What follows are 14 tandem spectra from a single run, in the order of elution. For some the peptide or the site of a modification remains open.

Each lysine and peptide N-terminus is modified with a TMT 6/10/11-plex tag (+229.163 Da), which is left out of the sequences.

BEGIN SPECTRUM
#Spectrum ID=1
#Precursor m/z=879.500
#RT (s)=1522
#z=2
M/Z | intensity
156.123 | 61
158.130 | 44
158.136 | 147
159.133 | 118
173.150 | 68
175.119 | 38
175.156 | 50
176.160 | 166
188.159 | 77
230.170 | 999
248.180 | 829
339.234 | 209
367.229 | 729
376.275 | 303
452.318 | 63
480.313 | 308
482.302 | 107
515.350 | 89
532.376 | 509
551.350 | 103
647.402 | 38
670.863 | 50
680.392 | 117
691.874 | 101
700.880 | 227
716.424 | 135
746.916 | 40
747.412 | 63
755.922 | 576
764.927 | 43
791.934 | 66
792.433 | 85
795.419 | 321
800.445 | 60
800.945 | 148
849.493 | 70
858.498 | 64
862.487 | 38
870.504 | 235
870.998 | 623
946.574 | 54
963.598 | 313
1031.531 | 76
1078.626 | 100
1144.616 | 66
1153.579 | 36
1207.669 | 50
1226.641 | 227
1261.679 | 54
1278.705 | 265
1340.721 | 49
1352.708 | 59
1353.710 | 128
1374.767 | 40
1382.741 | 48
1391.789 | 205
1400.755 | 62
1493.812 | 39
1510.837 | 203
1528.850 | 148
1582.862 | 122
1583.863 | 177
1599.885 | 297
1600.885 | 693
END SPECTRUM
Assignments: {"376.275": "y1 +K", "795.419": "y5", "1278.705": "y9", "1391.789": "y10 +L", "367.229": "b1 +H", "480.313": "b2 +L", "963.598": "b6", "482.302": "b6++", "1382.741": "b10", "691.874": "b10++", "1261.679": "y9-NH3", "1374.767": "y10-NH3", "946.574": "b6-NH3", "339.234": "a1", "452.318": "a2", "870.504": "prec-H2O++", "870.998": "prec-NH3++", "230.170": "whole tag"}
Top hit: HLLELQMSSNK
How sure: fairly high, 90%
Alternatives: none
Share of listed intensity explained: 43%; Organism: Equus caballus

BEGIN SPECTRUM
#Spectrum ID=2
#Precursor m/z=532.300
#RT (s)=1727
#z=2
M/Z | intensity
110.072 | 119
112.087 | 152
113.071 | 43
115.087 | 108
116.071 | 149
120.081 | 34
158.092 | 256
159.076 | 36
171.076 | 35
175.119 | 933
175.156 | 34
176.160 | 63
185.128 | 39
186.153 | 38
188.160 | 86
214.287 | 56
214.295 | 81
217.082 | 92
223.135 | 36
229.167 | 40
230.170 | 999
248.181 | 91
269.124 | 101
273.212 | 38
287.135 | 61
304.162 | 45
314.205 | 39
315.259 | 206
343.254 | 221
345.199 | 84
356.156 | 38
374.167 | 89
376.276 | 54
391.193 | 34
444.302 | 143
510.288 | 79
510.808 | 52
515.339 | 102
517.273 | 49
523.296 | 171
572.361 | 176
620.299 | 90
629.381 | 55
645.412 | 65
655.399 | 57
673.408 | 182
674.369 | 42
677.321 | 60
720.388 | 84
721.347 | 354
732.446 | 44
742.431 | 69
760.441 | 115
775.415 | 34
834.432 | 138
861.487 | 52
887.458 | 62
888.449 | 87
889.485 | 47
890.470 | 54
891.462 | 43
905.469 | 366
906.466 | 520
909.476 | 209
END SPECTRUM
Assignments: {"175.119": "y1 +R", "304.162": "y2 +E", "391.193": "y3 +S", "620.299": "y6 +AGT", "721.347": "y7 +T", "343.254": "b1 +I", "444.302": "b2 +T", "515.339": "b3 +A", "572.361": "b4 +G", "673.408": "b5 +T", "760.441": "b6 +S", "889.485": "b7 +E", "158.092": "y1-NH3", "287.135": "y2-NH3", "374.167": "y3-NH3", "655.399": "b5-H2O", "742.431": "b6-H2O", "315.259": "a1", "645.412": "a5", "732.446": "a6", "861.487": "a7", "523.296": "prec-H2O++", "159.076": "internal GT", "217.082": "internal SE", "112.087": "imm R-NH3", "230.170": "whole tag"}
Top hit: ITAGTSER
How sure: high, 99%
Alternatives: none
Share of listed intensity explained: 59%; Organism: Equus caballus

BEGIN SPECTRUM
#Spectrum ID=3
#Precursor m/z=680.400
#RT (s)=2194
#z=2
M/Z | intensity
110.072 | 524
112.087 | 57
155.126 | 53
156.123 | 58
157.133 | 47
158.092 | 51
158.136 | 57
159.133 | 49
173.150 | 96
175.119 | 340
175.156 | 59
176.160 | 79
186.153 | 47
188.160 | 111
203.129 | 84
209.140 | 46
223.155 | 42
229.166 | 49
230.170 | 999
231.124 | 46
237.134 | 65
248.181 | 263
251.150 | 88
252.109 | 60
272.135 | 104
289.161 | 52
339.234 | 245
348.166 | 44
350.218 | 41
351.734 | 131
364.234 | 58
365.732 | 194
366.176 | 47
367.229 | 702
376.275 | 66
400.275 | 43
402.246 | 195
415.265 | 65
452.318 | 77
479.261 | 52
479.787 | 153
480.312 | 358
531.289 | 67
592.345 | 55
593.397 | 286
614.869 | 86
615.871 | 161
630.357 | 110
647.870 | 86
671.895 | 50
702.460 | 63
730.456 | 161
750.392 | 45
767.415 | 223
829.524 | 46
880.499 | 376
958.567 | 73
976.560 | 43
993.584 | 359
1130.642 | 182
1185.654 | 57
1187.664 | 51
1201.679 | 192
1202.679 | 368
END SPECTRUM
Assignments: {"175.119": "y1 +R", "730.456": "y6", "365.732": "y6++", "829.524": "y7 +V", "415.265": "y7++", "958.567": "b7", "479.787": "b7++", "158.092": "y1-NH3", "671.895": "prec-NH3++", "112.087": "imm R-NH3", "230.170": "whole tag"}
Top hit: ATEVTRAARR
How sure: fairly high, 90%
Alternatives: none
Share of listed intensity explained: 24%; Organism: Equus caballus

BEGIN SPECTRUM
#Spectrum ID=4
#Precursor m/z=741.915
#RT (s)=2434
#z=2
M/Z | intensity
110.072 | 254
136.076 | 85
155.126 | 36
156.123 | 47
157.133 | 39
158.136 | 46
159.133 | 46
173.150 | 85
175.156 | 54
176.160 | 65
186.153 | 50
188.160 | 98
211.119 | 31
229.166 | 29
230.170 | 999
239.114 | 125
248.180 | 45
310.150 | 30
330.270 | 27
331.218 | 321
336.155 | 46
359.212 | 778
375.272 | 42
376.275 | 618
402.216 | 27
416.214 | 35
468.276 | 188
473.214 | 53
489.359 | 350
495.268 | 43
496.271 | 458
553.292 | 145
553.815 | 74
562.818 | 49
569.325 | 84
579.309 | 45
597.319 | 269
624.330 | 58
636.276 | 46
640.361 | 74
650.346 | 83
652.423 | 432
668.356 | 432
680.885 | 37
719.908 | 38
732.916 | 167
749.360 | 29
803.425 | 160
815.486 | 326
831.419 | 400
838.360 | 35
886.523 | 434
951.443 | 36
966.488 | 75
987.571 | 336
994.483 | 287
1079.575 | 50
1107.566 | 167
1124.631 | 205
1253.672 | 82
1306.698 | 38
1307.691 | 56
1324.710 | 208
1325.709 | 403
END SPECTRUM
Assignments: {"376.275": "y1 +K", "1124.631": "y7", "562.818": "y7++", "359.212": "b1 +E", "1107.566": "b7", "553.815": "y7-H2O++", "331.218": "a1", "1079.575": "a7", "732.916": "prec-H2O++", "230.170": "whole tag"}
Top hit: EEPFVFEK
How sure: medium, 65%
Alternatives: none

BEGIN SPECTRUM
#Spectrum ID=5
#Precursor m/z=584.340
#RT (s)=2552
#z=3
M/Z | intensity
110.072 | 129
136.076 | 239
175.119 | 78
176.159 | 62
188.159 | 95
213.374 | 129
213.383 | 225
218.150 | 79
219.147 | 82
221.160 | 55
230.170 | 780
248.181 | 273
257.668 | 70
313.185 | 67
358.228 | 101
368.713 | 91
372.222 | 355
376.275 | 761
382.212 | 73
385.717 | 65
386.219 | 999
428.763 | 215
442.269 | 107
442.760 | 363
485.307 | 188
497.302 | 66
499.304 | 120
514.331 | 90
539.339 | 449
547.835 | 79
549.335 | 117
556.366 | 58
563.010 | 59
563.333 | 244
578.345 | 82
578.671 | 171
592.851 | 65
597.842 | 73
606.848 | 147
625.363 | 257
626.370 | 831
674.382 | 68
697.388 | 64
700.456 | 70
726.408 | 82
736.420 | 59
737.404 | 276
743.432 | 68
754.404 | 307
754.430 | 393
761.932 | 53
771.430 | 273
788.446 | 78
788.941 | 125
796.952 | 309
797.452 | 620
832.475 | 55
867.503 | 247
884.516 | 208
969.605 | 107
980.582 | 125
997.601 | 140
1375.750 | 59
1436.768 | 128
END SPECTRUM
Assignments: {"376.275": "y1 +K", "539.339": "y2 +Y", "626.370": "y3 +S", "754.430": "y4 +Q", "358.228": "b1 +Q", "514.331": "b2 +R", "257.668": "b2++", "771.430": "b4 +QE", "386.219": "b4++", "884.516": "b5 +I", "442.760": "b5++", "997.601": "b6 +I", "499.304": "b6++", "563.333": "b7++ +Q", "606.848": "b8++ +S", "1375.750": "b9 +Y", "736.420": "y4-H2O", "737.404": "y4-NH3", "368.713": "y4-H2O++", "497.302": "b2-NH3", "625.363": "b3-NH3", "313.185": "b3-NH3++", "754.404": "b4-NH3", "597.842": "b8-H2O++", "743.432": "a4", "969.605": "a6", "578.345": "prec-H2O+++", "578.671": "prec-NH3+++", "442.269": "internal IIQS", "136.076": "imm Y", "230.170": "whole tag"}
Top hit: QRQEIIQSYK
How sure: high, 99%
Alternatives: none
Share of listed intensity explained: 64%; Organism: Equus caballus

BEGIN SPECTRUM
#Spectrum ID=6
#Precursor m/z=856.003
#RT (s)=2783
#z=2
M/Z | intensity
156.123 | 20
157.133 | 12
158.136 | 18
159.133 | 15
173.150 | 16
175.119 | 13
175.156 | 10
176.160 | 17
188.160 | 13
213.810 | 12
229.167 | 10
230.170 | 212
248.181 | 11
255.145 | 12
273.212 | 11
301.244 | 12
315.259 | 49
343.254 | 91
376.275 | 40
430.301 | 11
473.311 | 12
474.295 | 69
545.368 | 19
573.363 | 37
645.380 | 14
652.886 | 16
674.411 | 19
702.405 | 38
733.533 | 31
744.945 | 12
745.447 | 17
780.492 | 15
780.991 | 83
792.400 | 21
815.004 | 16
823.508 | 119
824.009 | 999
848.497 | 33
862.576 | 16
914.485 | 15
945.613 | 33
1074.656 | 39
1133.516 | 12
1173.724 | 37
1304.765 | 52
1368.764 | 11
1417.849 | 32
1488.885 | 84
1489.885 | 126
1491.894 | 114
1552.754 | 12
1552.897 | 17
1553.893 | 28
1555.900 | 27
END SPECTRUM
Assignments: {"376.275": "y1 +K", "733.533": "y2 +K", "862.576": "y3 +E", "1368.764": "y7", "343.254": "b1 +L", "474.295": "b2 +M", "573.363": "b3 +V", "702.405": "b4 +E", "945.613": "y4-CH4SO", "1074.656": "y5-CH4SO", "1173.724": "y6-CH4SO", "1304.765": "y7-CH4SO", "914.485": "b6-CH4SO", "315.259": "a1", "545.368": "a3", "674.411": "a4", "824.009": "prec-CH4SO++", "230.170": "whole tag"}
Top hit: LMVEM(+15.99)EKK
How sure: fairly high, 90%
Alternatives: none
Share of listed intensity explained: 64%; Organism: Equus caballus

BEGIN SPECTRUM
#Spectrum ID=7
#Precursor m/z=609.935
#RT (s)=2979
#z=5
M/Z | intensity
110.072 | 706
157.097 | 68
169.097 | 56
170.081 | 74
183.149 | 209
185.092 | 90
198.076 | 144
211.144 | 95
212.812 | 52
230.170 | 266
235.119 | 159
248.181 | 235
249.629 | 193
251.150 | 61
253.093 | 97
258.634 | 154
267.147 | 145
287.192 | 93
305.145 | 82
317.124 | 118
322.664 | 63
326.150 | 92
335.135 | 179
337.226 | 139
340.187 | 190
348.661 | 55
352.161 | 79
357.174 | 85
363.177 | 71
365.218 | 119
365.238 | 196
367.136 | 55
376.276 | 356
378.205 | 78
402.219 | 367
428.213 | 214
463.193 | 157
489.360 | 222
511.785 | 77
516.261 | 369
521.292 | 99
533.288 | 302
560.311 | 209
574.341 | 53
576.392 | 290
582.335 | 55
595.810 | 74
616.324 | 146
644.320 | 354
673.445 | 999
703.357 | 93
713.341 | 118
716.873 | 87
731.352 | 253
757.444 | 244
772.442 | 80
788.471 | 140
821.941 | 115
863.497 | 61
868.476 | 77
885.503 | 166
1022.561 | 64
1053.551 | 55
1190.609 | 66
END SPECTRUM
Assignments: {"376.276": "y1 +K", "489.360": "y2 +L", "576.392": "y3 +S", "673.445": "y4 +P", "337.226": "y4++", "788.471": "y5 +D", "863.497": "y11++", "772.442": "y16+++", "287.192": "b1 +G", "402.219": "b2 +D", "516.261": "b3 +N", "644.320": "b4 +Q", "731.352": "b5 +S", "713.341": "b5-H2O", "616.324": "a4", "703.357": "a5", "157.097": "internal SP-CO", "183.149": "internal PI-CO", "185.092": "internal SP", "211.144": "internal PI", "251.150": "internal LH", "253.093": "internal HD", "340.187": "internal PIE", "367.136": "internal NHD", "574.341": "internal TKD", "110.072": "imm H", "230.170": "whole tag"}
Top hit: GDNQSPIELHTKDINHDPSLK
How sure: high, 99%
Alternatives: none
Share of listed intensity explained: 57%

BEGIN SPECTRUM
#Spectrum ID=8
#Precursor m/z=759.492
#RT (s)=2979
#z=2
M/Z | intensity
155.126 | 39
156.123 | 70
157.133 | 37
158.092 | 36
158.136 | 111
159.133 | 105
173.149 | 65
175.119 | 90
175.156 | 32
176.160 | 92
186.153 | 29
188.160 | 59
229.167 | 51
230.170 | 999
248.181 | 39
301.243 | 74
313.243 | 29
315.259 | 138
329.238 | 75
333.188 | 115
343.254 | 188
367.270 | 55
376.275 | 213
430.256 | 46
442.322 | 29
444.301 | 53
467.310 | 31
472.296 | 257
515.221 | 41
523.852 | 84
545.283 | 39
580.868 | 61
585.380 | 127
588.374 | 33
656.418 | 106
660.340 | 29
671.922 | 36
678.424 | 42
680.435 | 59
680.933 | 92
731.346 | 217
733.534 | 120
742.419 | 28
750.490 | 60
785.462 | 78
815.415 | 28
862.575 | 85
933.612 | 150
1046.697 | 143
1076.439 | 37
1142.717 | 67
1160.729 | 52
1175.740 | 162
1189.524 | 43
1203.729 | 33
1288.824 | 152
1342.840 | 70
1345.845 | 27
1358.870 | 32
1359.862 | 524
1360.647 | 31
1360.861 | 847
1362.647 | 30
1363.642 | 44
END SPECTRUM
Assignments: {"376.275": "y1 +K", "733.534": "y2 +K", "862.575": "y3 +E", "933.612": "y4 +A", "467.310": "y4++", "1046.697": "y5 +L", "523.852": "y5++", "1175.740": "y6 +E", "588.374": "y6++", "343.254": "b1 +L", "472.296": "b2 +E", "585.380": "b3 +L", "656.418": "b4 +A", "785.462": "b5 +E", "1142.717": "b6 +K", "315.259": "a1", "444.301": "a2", "750.490": "prec-H2O++", "230.170": "whole tag"}
Top hit: LELAEKK
How sure: low, 50%
Alternatives: LEIAEKK, low, 50%
These differ only by I and L, which have the same mass.

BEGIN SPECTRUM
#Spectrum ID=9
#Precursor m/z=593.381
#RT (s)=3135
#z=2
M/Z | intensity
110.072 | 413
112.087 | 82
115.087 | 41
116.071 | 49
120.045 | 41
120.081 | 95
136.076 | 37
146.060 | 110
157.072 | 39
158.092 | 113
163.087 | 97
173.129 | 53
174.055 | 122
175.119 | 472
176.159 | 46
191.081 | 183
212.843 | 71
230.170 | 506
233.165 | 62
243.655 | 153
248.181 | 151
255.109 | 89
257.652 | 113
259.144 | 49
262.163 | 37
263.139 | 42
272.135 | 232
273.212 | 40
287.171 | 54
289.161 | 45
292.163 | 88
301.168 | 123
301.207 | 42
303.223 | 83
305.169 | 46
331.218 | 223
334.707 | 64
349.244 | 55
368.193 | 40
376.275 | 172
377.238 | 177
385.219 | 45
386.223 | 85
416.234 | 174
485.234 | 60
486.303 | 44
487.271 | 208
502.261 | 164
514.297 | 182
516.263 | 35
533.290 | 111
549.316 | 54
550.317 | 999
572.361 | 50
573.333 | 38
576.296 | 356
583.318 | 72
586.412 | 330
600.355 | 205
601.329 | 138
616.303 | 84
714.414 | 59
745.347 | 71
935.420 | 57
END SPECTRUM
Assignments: {"376.275": "y1 +K", "586.412": "y3 +PI", "301.207": "b1 +A", "416.234": "b2 +D", "487.271": "b3 +A", "600.355": "b4 +I", "273.212": "a1", "572.361": "a4", "230.170": "whole tag"}
Top hit: ADAIPIK
How sure: fairly high, 90%
Alternatives: none
Share of listed intensity explained: 21%; Organism: Equus caballus

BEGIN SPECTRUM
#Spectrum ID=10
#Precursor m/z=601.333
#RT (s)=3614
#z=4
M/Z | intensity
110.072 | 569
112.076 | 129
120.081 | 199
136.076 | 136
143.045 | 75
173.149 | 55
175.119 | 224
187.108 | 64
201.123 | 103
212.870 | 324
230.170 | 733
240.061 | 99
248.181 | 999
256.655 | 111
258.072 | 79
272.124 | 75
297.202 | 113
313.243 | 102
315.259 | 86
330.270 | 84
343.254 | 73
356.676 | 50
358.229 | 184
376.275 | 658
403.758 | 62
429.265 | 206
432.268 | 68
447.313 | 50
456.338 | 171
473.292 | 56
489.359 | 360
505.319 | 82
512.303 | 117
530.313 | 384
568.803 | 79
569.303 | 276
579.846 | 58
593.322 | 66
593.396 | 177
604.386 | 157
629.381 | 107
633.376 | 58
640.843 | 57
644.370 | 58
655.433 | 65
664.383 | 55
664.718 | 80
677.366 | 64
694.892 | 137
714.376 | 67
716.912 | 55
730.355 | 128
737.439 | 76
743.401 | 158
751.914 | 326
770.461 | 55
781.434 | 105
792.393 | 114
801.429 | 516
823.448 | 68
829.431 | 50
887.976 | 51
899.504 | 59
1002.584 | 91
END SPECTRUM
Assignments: {"376.275": "y1 +K", "489.359": "y2 +L", "604.386": "y3 +D", "1002.584": "y7", "579.846": "y8++ +R", "644.370": "y9++ +E", "694.892": "y10++ +T", "751.914": "y11++ +N", "358.229": "b1 +Q", "429.265": "b2 +A", "530.313": "b3 +T", "629.381": "b4 +V", "801.429": "b6 +GD", "743.401": "y11-NH3++", "512.303": "b3-H2O", "272.124": "internal VGD", "230.170": "whole tag"}
Top hit: QATVGDVNTERPGMLDLK
How sure: high, 99%
Alternatives: none
Share of listed intensity explained: 42%; Organism: Equus caballus

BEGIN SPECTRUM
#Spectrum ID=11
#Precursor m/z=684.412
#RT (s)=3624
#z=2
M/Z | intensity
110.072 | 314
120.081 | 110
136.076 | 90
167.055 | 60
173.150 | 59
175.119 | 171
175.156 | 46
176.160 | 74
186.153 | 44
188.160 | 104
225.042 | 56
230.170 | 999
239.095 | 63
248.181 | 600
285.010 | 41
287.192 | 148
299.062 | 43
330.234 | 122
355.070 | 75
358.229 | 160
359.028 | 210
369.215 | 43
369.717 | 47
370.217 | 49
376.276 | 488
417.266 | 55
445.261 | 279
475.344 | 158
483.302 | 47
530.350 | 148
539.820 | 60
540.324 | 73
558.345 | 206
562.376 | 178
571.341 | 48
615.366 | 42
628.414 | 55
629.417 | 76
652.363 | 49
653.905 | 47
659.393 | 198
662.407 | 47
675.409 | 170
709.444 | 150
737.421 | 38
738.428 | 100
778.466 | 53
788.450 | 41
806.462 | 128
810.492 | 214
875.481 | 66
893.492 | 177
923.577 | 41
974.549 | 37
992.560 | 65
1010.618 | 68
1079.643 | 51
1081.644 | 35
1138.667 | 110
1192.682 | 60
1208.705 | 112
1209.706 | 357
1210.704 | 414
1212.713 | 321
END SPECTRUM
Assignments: {"376.276": "y1 +K", "475.344": "y2 +V", "562.376": "y3 +S", "709.444": "y4 +F", "810.492": "y5 +T", "923.577": "y6 +I", "1081.644": "y8 +AS", "287.192": "b1 +G", "358.229": "b2 +A", "445.261": "b3 +S", "558.345": "b4 +I", "659.393": "b5 +T", "806.462": "b6 +F", "893.492": "b7 +S", "992.560": "b8 +V", "788.450": "b6-H2O", "875.481": "b7-H2O", "974.549": "b8-H2O", "330.234": "a2", "417.266": "a3", "530.350": "a4", "778.466": "a6", "675.409": "prec-H2O++", "120.081": "imm F", "230.170": "whole tag"}
Top hit: GASITFSVK
How sure: high, 99%
Alternatives: none
Share of listed intensity explained: 50%; Organism: Equus caballus

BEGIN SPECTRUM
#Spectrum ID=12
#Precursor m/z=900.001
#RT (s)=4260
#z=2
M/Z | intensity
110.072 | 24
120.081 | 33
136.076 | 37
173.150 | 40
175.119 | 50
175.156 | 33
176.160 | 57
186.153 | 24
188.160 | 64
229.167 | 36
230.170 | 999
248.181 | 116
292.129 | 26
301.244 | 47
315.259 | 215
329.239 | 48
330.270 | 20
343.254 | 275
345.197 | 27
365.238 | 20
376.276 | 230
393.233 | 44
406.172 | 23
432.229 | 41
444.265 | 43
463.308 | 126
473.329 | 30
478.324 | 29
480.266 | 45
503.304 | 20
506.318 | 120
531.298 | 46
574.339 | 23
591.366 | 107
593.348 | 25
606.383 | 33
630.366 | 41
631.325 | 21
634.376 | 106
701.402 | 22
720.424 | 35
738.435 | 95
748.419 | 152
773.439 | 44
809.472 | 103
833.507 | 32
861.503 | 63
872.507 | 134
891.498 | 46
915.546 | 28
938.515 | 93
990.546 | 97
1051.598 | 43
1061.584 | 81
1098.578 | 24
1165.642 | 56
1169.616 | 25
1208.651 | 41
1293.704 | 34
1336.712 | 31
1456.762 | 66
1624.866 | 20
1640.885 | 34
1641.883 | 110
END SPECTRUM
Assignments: {"376.276": "y1 +K", "463.308": "y2 +S", "591.366": "y3 +Q", "738.435": "y4 +F", "809.472": "y5 +A", "938.515": "y6 +E", "1051.598": "y7 +I", "1165.642": "y8 +N", "1293.704": "y9 +Q", "1456.762": "y10 +Y", "343.254": "b1 +I", "506.318": "b2 +Y", "634.376": "b3 +Q", "748.419": "b4 +N", "861.503": "b5 +I", "990.546": "b6 +E", "1061.584": "b7 +A", "1208.651": "b8 +F", "1336.712": "b9 +Q", "574.339": "y3-NH3", "720.424": "y4-H2O", "315.259": "a1", "478.324": "a2", "606.383": "a3", "833.507": "a5", "891.498": "prec-NH3++", "292.129": "internal YQ", "406.172": "internal YQN", "120.081": "imm F", "136.076": "imm Y", "230.170": "whole tag"}
Top hit: IYQNIEAFQSK
How sure: high, 99%
Alternatives: none
Share of listed intensity explained: 71%; Organism: Equus caballus

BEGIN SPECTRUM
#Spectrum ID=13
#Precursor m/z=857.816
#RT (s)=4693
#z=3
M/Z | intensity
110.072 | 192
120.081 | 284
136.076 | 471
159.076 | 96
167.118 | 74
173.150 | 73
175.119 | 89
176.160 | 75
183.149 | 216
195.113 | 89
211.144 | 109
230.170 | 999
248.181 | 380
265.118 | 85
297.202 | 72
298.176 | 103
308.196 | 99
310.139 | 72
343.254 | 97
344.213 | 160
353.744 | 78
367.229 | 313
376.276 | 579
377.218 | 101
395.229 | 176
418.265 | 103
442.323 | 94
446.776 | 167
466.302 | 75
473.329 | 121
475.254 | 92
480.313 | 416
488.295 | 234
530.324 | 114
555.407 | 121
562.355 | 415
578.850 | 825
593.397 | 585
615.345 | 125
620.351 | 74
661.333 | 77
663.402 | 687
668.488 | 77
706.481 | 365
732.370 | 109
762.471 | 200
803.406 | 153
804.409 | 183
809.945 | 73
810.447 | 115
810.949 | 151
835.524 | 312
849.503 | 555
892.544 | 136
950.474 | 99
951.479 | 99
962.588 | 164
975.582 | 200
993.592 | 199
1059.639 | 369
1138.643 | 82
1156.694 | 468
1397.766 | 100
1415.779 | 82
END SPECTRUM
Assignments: {"376.276": "y1 +K", "562.355": "y2 +W", "663.402": "y3 +T", "762.471": "y4 +V", "849.503": "y5 +S", "962.588": "y6 +I", "1059.639": "y7 +P", "530.324": "y7++", "367.229": "b1 +H", "480.313": "b2 +L", "593.397": "b3 +I", "297.202": "b3++", "706.481": "b4 +L", "353.744": "b4++", "835.524": "b5 +E", "418.265": "b5++", "892.544": "b6 +G", "446.776": "b6++", "993.592": "b7 +T", "1415.779": "b11", "975.582": "b7-H2O", "488.295": "b7-H2O++", "1138.643": "b8-H2O", "620.351": "b9-H2O++", "1397.766": "b11-H2O", "159.076": "internal GT", "167.118": "internal PP-CO", "183.149": "internal PI-CO", "195.113": "internal PP", "211.144": "internal PI", "265.118": "internal TY", "298.176": "internal PIS", "308.196": "internal PPI", "395.229": "internal PPIS", "110.072": "imm H", "136.076": "imm Y", "230.170": "whole tag"}
Top hit: HLILEGTYTGTPPISVTWK
How sure: high, 99%
Alternatives: none
Share of listed intensity explained: 68%; Organism: Equus caballus

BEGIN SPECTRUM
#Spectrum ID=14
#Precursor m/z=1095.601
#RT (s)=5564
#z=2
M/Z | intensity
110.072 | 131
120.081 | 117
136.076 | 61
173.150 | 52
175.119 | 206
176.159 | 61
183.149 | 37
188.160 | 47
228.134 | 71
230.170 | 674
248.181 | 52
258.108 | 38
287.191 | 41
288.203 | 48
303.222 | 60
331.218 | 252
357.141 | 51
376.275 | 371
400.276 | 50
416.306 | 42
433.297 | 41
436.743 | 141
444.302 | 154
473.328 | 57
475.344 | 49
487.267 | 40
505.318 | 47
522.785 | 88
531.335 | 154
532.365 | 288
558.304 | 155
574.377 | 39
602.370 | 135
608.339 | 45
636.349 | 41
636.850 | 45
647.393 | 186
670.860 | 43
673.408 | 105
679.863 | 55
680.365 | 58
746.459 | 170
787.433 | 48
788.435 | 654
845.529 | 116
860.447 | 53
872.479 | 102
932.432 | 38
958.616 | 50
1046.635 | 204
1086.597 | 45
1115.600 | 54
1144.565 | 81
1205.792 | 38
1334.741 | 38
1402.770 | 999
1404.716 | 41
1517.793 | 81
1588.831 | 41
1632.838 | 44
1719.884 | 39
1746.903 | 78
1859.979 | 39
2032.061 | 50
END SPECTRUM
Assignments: {"175.119": "y1 +R", "288.203": "y2 +L", "1046.635": "y9", "1402.770": "y13", "1517.793": "y14 +D", "1588.831": "y15 +A", "1746.903": "y17 +SA", "1859.979": "y18 +L", "331.218": "b1 +T", "444.302": "b2 +L", "531.335": "b3 +S", "602.370": "b4 +A", "673.408": "b5 +A", "788.435": "b6 +D", "1144.565": "b10", "1404.716": "b12 +LF", "303.222": "a1", "416.306": "a2", "574.377": "a4", "1086.597": "prec-H2O++", "228.134": "internal VQ", "258.108": "internal AAD", "357.141": "internal DPGS", "120.081": "imm F", "230.170": "whole tag"}
Top hit: TLSAADPGSDLFSVQALLR
How sure: high, 99%
Alternatives: none
Share of listed intensity explained: 59%; Organism: Equus caballus

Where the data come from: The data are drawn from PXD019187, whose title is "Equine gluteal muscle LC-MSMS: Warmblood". Source species: Equus caballus. Recorded for this sample: strain: Warmblood; material: gluteus medius muscle; mixed groups: myofibrillar myopathy and control horses in one TMT10 set; extract: RIPA buffer protein extract, tryptic peptides. The proteins were cleaved with trypsin. Acquired on Q Exactive HF.